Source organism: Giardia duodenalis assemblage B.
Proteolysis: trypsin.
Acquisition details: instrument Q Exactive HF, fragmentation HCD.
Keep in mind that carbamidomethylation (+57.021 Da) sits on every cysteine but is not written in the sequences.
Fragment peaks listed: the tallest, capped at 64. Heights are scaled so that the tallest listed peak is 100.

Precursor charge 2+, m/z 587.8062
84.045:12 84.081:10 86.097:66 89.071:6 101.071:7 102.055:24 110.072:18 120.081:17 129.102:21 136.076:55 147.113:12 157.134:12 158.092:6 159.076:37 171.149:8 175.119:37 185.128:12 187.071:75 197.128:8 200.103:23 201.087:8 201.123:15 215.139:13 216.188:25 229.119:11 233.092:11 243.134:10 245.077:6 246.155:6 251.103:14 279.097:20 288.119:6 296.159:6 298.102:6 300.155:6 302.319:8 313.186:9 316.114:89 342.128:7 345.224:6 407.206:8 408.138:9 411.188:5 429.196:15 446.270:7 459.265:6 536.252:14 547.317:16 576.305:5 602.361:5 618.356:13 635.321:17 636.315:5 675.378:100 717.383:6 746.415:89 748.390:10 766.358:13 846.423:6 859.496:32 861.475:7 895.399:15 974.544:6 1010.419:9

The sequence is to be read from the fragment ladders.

The precursor sits at m/z 587.8062 with charge 2+, so the neutral mass is 1173.598 Da.

y ions read from the C-terminal end; the starting point is water plus a proton (19.018):
y1 175.119: +156.101 = R
y3 345.224: +170.105 = a gap that could be A + V, or G + L/I
y4 446.270: +101.046 = T
y5 547.317: +101.047 = T
y6 618.356: +71.039 = A
y7 675.378: +57.022 = G
y8 746.415: +71.037 = A
y9 859.496: +113.081 = L/I
Going from the last y ion to the whole peptide (MH+): 315.11 = a gap that could be E + W

b series read N-terminus first; origin at a proton (1.007):
b 187.071: +186.064 = a gap that could be W, or A + D, or E + G
b 316.114: +129.043 = E
b 429.196: +113.082 = L/I

Putting the steps together: (186.064 Da)ELAGATT(170.105 Da)R. This is not a full sequence. L stands for leucine or isoleucine, which have the same mass.

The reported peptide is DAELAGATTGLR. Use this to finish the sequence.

- DA: calculated 186.064, observed 186.064
- GL: calculated 170.106, observed 170.105
Its calculated mass is 1173.599 Da, and the precursor gives 1173.598.

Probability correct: 99%
Fragment ions: 84.045 -> immonium E-H2O, 86.097 -> immonium L/I, 102.055 -> immonium E, 157.134 -> int LA-CO, 158.092 -> y1-NH3, 159.076 -> a2, 175.119 -> y1, 185.128 -> int LA, 187.071 -> b2, 200.103 -> int AGA, 201.087 -> int AE, 215.139 -> int EL-CO, 243.134 -> int EL, 288.119 -> a3, 298.102 -> b3-H2O, 313.186 -> int LAGA, 316.114 -> b3, 345.224 -> y3, 411.188 -> b4-H2O, 429.196 -> b4, 446.270 -> y4, 547.317 -> y5, 618.356 -> y6, 675.378 -> y7, 746.415 -> y8, 859.496 -> y9